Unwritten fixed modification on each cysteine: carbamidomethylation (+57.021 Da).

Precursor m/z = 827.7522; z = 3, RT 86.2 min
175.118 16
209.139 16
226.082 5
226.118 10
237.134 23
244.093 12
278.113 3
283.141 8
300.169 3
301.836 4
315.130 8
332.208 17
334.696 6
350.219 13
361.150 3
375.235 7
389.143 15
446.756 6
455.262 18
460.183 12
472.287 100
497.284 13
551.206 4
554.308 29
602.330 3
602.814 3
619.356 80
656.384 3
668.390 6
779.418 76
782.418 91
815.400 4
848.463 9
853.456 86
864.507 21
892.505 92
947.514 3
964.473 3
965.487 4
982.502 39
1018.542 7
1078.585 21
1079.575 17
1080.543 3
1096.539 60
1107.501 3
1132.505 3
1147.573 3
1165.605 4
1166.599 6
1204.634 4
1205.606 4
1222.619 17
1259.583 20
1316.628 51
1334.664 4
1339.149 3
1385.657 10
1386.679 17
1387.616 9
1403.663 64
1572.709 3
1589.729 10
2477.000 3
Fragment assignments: y1 at 175.118; y3 at 375.235; y4 at 472.287; y5 at 619.356; y6 at 782.418; y7 at 853.456; y8 at 982.502; y9 at 1096.539; y11 at 1316.628; y12 at 1403.663; y13 at 1589.729; y16^2+ at 964.473; b2 at 237.134; b3 at 350.219; b4 at 497.284; b5 at 554.308; b7 at 779.418; b8 at 892.505; b8^2+ at 446.756; b9 at 1078.585; b10 at 1165.605; b11 at 1222.619; y4-NH3 at 455.262; y5-NH3 at 602.330; y12-H2O at 1385.657; y13-NH3 at 1572.709; b3-H2O at 332.208; b11-H2O at 1204.634; b11-NH3 at 1205.606; b11-H2O^2+ at 602.814; a2 at 209.139; a8 at 864.507; int(NE-H2O) at 226.082; int(PQ) at 226.118; int(NE) at 244.093; int(YN) at 278.113; int(GPQ) at 283.141; int(LW) at 300.169; int(NEA) at 315.130; b10 13C at 1166.599
Rank 1: HVLFGPQLWSGYNEAYFPSIR
Conf.: confident, 99%
Other contenders: -
PTMs: none
Chemical formula: C119H165N29O30
Error: +2.8 ppm
Cleavages seen: 17 of 20
Species: Sordaria macrospora
Measured neutral mass: 2480.235 Da
Residues the ladder does not order: H1-V2, P6-Q7, S19-I20

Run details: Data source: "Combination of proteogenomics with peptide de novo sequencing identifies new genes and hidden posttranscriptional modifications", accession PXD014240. The biological source of the sample is Sordaria macrospora. Enzyme: trypsin.